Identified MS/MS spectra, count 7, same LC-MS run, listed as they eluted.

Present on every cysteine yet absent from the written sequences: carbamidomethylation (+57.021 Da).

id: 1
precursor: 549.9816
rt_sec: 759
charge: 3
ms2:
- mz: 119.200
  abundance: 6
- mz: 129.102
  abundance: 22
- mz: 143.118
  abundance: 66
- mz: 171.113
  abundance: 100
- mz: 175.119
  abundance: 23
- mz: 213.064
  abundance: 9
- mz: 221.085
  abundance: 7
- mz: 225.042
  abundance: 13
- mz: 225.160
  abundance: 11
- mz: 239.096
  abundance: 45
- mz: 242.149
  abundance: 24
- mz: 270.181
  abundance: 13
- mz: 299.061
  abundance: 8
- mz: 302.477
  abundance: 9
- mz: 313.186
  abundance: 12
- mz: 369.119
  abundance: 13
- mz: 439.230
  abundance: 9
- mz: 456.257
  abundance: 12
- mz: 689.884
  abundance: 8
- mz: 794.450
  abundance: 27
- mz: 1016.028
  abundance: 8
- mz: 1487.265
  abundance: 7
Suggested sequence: VAVAAGTAGRPAAVPPSR - very likely, 90%
Modifications: none; Error: +0.8 ppm; Bond coverage: 5 of 17
Assignments: 175.12 (y1), 456.26 (y4), 794.45 (y8), 689.88 (y15^2), 171.11 (b2), 270.18 (b3), 439.23 (y4-NH3), 143.12 (a2), 242.15 (internal AVA), 313.19 (internal AVAA)

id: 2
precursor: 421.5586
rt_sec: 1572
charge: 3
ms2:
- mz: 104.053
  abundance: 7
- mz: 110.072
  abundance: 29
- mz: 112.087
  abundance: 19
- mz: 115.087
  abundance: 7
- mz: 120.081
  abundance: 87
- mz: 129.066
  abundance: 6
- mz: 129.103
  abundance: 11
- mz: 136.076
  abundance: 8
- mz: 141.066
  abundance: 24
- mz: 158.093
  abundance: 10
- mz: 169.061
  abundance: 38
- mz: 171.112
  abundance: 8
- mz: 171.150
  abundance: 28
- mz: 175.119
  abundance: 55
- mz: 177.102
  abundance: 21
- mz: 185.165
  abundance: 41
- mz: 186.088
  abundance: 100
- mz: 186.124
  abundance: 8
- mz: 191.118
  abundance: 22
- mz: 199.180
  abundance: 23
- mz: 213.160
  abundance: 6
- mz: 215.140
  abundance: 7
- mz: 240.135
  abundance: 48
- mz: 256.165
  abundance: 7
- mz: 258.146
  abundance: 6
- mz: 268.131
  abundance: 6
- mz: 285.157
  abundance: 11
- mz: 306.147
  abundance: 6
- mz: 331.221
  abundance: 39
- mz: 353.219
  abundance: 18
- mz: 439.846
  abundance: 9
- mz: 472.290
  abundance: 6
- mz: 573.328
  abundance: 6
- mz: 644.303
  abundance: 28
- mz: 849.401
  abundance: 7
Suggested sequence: ANVLGFTNDRR - very likely, 90%
Modifications: none; Error: +1.0 ppm; Bond coverage: 4 of 10
Assignments: 175.12 (y1), 331.22 (y2), 186.09 (b2), 285.16 (b3), 644.30 (y5-NH3), 169.06 (b2-NH3), 268.13 (b3-NH3), 158.09 (a2), 171.11 (internal LG), 185.17 (internal VL-CO), 213.16 (internal VL), 306.15 (internal GFT), 112.09 (imm(R-NH3)), 120.08 (imm(F))

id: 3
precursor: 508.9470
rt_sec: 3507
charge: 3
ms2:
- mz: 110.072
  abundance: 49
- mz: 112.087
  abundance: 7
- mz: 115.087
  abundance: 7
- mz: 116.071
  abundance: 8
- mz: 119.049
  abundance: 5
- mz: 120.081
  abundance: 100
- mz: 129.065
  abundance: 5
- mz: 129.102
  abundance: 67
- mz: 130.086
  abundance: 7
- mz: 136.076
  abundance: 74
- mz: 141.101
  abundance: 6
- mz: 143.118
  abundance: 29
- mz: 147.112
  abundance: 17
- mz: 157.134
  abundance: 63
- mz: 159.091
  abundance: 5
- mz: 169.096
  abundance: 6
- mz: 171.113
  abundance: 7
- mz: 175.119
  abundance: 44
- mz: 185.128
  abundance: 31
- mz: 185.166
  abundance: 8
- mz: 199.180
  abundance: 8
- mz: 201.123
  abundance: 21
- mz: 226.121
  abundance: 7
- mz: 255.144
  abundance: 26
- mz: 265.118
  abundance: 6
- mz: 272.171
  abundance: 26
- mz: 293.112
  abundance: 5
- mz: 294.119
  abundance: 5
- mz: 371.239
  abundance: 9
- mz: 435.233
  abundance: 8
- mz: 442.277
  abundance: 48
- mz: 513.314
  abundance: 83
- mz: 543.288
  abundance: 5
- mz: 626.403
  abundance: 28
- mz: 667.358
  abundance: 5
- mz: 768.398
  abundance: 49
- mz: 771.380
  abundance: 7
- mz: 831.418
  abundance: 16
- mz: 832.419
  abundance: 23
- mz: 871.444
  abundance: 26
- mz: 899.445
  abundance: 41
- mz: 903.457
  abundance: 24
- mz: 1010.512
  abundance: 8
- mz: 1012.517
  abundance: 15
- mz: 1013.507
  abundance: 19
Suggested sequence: GRELSPAGMLAAVPR - near certain, 99%
Modifications: none; Error: -3.3 ppm; Bond coverage: 8 of 14
Assignments: 175.12 (y1), 272.17 (y2), 371.24 (y3), 442.28 (y4), 513.31 (y5), 626.40 (y6), 543.29 (b5), 768.40 (b8), 899.45 (b9), 1012.52 (b10), 255.14 (y2-NH3), 871.44 (a9), 112.09 (imm(R-NH3))

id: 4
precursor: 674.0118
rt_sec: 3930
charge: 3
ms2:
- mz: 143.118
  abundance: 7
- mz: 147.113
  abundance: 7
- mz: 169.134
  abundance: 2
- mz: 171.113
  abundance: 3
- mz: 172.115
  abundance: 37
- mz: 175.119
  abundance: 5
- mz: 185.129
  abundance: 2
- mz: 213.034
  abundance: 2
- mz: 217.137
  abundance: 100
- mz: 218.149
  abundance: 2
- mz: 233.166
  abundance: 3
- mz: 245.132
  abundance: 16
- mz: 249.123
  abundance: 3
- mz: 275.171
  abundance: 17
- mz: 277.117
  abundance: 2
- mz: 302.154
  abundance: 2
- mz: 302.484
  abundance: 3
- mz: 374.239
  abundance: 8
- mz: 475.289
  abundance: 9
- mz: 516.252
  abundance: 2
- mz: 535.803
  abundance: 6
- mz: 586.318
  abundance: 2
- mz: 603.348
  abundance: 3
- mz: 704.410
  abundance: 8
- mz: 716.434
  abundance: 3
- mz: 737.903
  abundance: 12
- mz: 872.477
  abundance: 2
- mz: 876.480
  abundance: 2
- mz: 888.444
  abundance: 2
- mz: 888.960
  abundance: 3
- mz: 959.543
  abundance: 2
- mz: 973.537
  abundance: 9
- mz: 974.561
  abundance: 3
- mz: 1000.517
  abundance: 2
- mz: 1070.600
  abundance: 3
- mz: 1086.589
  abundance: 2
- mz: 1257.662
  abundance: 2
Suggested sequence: MLGEDPRFDATALQTVGAK - near certain, 99%
Modifications: none; Error: +2.0 ppm; Bond coverage: 11 of 18
Assignments: 147.11 (y1), 218.15 (y2), 275.17 (y3), 374.24 (y4), 475.29 (y5), 603.35 (y6), 716.43 (y7), 959.54 (y10), 737.90 (y14^2), 888.44 (y17^2), 245.13 (b2), 302.15 (b3), 586.32 (y6-NH3), 217.14 (a2), 143.12 (internal LG-CO), 171.11 (internal LG), 185.13 (internal AL)

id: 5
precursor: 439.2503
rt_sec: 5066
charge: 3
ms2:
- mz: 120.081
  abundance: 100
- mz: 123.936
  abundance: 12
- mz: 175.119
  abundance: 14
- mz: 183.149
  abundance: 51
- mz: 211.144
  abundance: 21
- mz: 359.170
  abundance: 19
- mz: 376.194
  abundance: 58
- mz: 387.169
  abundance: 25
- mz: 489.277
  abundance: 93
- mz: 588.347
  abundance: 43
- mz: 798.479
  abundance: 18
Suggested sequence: EAGFLPIVLSNR - very likely, 90%
Modifications: none; Error: -0.4 ppm; Bond coverage: 5 of 11
Assignments: 175.12 (y1), 376.19 (y3), 489.28 (y4), 588.35 (y5), 798.48 (y7), 359.17 (y3-NH3), 387.17 (b4-H2O), 183.15 (internal LP-CO), 211.14 (internal LP), 120.08 (imm(F))

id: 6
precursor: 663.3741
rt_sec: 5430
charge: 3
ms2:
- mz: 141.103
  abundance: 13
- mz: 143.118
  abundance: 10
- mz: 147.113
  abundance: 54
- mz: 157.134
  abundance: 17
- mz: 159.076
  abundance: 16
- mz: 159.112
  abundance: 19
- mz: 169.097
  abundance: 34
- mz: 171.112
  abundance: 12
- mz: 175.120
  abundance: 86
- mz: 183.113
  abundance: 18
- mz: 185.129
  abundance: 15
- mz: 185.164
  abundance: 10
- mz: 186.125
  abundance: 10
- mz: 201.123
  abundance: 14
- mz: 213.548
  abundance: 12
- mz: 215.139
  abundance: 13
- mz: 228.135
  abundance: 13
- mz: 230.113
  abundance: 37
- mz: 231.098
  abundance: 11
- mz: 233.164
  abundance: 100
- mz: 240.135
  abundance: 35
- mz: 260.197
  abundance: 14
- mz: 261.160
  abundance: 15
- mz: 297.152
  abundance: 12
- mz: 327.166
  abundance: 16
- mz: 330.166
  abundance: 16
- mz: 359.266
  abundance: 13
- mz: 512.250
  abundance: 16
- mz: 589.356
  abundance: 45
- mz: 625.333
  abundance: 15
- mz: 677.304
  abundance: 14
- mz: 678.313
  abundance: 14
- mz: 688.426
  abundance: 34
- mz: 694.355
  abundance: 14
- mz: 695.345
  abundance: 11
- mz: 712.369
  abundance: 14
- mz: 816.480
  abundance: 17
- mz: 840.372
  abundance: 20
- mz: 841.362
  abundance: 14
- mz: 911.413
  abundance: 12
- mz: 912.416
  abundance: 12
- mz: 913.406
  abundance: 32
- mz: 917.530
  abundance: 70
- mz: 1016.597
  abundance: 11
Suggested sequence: FLPAAGSAGLSVTQVTEVLK - very likely, 90%
Modifications: none; Error: +0.7 ppm; Bond coverage: 9 of 19
Assignments: 147.11 (y1), 260.20 (y2), 359.27 (y3), 589.36 (y5), 688.43 (y6), 816.48 (y7), 917.53 (y8), 1016.60 (y9), 261.16 (b2), 233.16 (a2), 240.14 (internal PAA), 330.17 (internal VTE)

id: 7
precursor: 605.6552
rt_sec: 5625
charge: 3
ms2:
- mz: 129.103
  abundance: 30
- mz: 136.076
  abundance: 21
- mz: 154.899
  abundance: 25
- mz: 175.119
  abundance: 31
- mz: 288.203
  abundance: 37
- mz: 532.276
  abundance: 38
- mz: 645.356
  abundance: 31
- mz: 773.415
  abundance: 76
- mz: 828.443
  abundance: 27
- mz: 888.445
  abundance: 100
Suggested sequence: DKEALVTAVDGALDELR - very likely, 90%
Modifications: none; Error: +0.9 ppm; Bond coverage: 7 of 16
Assignments: 175.12 (y1), 288.20 (y2), 532.28 (y4), 645.36 (y5), 773.42 (y7), 888.45 (y8), 828.44 (b8)

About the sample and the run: The sample under study is from Microbacterium sp. The sample: strain: HG3. Digested with trypsin. Acquisition was done on Q Exactive HF.